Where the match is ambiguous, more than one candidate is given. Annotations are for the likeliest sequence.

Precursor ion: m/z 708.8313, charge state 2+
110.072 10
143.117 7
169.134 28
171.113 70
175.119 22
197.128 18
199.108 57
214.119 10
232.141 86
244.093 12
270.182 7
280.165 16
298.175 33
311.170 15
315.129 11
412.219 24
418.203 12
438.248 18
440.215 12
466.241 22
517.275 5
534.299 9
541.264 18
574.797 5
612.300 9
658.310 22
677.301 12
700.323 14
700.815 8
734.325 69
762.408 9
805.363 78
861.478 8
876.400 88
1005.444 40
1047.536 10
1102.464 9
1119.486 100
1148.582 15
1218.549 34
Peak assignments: [(175.119, "y1"), (232.141, "y2"), (418.203, "y4"), (517.275, "y5"), (677.301, "y6"), (734.325, "y7"), (805.363, "y8"), (876.400, "y9"), (1005.444, "y10"), (1119.486, "y11"), (1218.549, "y12"), (658.310, "y13^2+"), (199.108, "b2"), (298.175, "b3"), (412.219, "b4"), (541.264, "b5"), (612.300, "b6"), (1102.464, "y11-NH3"), (280.165, "b3-H2O"), (171.113, "a2"), (270.182, "a3"), (700.323, "prec-NH3^2+"), (169.134, "int. PV-CO"), (197.128, "int. PV"), (214.119, "int. VN"), (244.093, "int. NE"), (311.170, "int. PVN"), (315.129, "int. NEA"), (440.215, "int. PVNE")]
Peptide: TPVNEAAGC[+57.0215]VADGR [0.99]
Modifications: carbamidomethylation on C9 | Monoisotopic mass: 1415.6463 Da | Explained intensity: 89% | Bond coverage: 12 of 13 | Source protein: site-specific DNA-methyltransferase (adenine-specific) (FRAAL0249, Q0RU18) | Organism: Frankia alni | Neutral mass: 1415.648 Da

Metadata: Taxon: Frankia alni ACN14a. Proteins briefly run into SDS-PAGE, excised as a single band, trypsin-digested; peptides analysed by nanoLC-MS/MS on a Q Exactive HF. Sample conditions: strain: ACN14a. The enzyme used for digestion was trypsin.